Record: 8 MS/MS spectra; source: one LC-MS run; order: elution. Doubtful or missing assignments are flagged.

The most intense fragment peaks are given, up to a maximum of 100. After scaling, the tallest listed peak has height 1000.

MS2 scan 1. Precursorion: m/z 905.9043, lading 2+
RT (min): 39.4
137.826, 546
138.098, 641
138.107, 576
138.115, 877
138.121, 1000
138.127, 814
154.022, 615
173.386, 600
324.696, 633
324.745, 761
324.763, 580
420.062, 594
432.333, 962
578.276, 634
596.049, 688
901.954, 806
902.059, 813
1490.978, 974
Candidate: FTTGC(cam)PTFSFSC(cam)RSR
Reliability: possible
Annotated peaks: y4 at 578.276

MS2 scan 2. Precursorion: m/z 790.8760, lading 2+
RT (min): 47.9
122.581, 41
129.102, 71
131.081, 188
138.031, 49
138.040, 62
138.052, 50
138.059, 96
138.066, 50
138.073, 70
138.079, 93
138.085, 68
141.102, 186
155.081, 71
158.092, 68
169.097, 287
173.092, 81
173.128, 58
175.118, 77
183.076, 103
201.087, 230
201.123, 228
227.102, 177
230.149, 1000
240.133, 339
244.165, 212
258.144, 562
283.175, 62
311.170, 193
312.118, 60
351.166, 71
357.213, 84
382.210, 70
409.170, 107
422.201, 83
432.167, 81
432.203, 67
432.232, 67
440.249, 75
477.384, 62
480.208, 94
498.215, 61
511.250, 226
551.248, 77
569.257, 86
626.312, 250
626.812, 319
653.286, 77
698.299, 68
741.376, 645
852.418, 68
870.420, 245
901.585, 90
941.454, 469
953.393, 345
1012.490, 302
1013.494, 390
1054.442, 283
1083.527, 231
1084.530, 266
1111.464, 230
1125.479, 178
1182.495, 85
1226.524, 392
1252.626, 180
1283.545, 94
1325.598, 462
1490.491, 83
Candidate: no reliable match

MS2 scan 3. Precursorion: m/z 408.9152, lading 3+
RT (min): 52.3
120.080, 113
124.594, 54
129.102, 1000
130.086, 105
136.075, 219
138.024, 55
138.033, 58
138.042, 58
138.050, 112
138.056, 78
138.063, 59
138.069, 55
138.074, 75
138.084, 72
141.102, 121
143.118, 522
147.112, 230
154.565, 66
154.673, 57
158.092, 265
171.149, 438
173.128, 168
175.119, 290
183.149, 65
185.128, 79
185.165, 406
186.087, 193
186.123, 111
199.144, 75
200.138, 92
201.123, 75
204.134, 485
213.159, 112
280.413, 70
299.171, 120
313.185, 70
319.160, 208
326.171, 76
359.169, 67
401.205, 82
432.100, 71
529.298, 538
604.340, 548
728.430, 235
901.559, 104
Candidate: VVNALAKPIDGK
Reliability: confident
Error: -0.0 ppm
Bond coverage: 7 of 11
Annotated peaks: y1 at 147.112; y2 at 204.134; y3 at 319.160; y5 at 529.298; y7 at 728.430; b2 at 199.144; b3 at 313.185; y1-H2O at 129.102; y1-NH3 at 130.086; y2-H2O at 186.123; a2 at 171.149; NAL internal at 299.171; PID internal at 326.171

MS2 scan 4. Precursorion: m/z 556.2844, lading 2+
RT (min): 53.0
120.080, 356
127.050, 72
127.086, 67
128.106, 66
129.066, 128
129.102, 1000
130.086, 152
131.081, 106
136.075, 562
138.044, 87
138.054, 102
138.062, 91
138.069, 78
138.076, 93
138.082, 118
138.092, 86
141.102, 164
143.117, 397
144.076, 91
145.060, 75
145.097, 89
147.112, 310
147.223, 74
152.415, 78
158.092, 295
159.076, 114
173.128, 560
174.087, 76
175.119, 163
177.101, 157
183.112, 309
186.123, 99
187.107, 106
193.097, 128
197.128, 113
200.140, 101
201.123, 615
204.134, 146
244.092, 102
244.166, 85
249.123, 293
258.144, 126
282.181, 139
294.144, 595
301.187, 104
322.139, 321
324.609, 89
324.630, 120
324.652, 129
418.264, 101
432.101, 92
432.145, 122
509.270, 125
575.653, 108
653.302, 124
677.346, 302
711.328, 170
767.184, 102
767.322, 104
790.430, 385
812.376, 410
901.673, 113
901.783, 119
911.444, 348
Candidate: VTVTSDGAFSK
Reliability: probable
Error: -1.3 ppm
Bond coverage: 5 of 10
Annotated peaks: y1 at 147.112; y5 at 509.270; y7 at 711.328; y8 at 812.376; y9 at 911.444; b2 at 201.123; y1-H2O at 129.102; y1-NH3 at 130.086; b2-H2O at 183.112; b3-H2O at 282.181; a2 at 173.128; DGA internal at 244.092; immonium F at 120.080

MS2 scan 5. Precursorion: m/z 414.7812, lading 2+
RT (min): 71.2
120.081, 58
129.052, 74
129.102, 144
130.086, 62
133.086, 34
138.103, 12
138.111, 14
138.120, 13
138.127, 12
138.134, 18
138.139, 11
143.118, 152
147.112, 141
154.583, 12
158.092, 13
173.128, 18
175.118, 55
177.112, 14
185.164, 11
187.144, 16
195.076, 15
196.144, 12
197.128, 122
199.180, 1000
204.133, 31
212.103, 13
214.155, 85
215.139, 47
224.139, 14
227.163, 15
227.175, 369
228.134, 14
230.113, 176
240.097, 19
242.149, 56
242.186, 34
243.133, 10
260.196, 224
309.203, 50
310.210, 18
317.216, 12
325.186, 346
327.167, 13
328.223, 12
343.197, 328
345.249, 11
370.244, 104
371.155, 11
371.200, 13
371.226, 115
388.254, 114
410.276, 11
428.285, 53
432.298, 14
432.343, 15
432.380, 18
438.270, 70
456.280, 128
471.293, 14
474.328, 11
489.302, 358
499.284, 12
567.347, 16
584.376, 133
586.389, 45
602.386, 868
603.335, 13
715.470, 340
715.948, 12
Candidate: ILLTQIK
Reliability: confident
Error: -0.2 ppm
Bond coverage: 6 of 6
Annotated peaks: y1 at 147.112; y2 at 260.196; y3 at 388.254; y4 at 489.302; y5 at 602.386; y6 at 715.470; b2 at 227.175; y1-H2O at 129.102; y1-NH3 at 130.086; y2-H2O at 242.186; y3-H2O at 370.244; y3-NH3 at 371.226; y4-H2O at 471.293; y5-H2O at 584.376; a2 at 199.180; LT-CO internal at 187.144; LT-H2O internal at 197.128; TQ-H2O internal at 212.103; QI-CO internal at 214.155; LT internal at 215.139; TQ internal at 230.113; QI internal at 242.149; LLT-H2O internal at 310.210; LTQ-H2O internal at 325.186; LLT internal at 328.223; LTQ internal at 343.197; LLTQ internal at 456.280

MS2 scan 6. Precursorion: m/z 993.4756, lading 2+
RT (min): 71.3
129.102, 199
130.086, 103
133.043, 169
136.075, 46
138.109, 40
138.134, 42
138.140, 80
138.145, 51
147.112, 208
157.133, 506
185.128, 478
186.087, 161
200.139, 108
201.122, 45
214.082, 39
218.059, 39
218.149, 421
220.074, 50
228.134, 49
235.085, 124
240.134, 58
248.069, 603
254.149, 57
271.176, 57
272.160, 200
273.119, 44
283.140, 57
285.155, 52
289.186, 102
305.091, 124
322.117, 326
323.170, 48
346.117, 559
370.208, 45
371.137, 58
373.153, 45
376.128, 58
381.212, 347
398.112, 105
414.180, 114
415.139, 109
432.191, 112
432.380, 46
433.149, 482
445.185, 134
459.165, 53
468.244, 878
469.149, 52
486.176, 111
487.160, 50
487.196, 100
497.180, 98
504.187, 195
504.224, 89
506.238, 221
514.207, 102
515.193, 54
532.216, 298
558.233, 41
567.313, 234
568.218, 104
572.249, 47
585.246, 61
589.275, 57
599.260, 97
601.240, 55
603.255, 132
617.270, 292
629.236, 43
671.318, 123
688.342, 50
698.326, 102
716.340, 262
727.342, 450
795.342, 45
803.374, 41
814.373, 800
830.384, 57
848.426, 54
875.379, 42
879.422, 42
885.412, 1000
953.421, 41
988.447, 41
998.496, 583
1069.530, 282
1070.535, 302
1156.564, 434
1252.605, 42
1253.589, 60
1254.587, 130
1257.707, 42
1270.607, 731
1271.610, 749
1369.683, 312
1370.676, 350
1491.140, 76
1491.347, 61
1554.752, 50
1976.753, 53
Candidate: no reliable match

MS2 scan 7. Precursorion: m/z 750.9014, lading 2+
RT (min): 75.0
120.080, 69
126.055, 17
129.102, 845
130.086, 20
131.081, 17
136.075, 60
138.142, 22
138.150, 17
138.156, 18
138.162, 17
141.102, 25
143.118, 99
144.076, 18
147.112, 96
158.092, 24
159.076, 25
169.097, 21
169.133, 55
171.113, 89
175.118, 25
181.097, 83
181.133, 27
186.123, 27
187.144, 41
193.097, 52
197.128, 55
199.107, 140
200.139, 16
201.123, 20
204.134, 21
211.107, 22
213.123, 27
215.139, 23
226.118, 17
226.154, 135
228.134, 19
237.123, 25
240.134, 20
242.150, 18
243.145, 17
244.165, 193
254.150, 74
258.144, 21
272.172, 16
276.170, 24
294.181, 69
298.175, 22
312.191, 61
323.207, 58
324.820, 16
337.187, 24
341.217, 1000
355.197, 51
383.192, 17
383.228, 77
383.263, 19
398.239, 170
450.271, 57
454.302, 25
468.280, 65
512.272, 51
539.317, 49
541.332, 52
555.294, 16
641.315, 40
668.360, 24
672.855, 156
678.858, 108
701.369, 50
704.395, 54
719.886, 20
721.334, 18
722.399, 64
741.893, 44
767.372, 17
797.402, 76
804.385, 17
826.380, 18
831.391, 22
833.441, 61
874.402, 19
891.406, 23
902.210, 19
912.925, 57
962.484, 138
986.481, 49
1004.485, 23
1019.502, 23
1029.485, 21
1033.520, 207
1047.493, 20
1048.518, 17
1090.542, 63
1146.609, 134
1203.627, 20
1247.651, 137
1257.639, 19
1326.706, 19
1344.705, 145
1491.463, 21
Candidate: no reliable match

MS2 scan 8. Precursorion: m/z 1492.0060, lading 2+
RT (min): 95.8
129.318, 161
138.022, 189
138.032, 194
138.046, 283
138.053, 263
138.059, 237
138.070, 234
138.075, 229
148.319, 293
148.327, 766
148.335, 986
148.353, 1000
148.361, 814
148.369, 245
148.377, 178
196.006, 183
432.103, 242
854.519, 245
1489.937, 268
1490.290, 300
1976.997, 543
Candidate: unknown

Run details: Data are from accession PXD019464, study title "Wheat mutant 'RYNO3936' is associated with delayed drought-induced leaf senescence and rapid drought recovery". Sample organism: Triticum aestivum. Leaf TCA/acetone protein extraction, reduction, MMTS alkylation, trypsin digestion, C18 stage-tip cleanup, iTRAQ labelling, LC-MS/MS on Orbitrap Fusion. Conditions of this sample: material: leaf. Digestion enzyme: trypsin. MS instrument: Orbitrap Fusion.